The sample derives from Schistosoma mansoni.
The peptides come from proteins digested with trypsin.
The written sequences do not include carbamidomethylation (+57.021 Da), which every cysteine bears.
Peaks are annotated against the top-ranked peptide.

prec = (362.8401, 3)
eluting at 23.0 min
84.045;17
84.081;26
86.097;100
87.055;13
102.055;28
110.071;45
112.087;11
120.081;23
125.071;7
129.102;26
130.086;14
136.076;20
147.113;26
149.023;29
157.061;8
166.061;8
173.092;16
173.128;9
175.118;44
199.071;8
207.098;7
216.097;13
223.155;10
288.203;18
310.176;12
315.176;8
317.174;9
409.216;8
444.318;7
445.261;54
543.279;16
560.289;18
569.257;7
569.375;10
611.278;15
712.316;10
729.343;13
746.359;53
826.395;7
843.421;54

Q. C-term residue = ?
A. Arginine, symbol R.

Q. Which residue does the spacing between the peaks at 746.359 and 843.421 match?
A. Observed difference: 97.062. Matching residue: proline (P). Residue mass: 97.053.

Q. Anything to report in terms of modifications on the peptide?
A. No modification to report.

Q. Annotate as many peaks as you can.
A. imm E-H2O 84.045, a1 87.055, imm E 102.055, imm R-NH3 112.087, y1 175.118, a2 216.097, y3 445.261, y4 560.289, y5-NH3 729.343, y5 746.359, y6-NH3 826.395, y6 843.421

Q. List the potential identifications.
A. NEPWDNRR - 0.99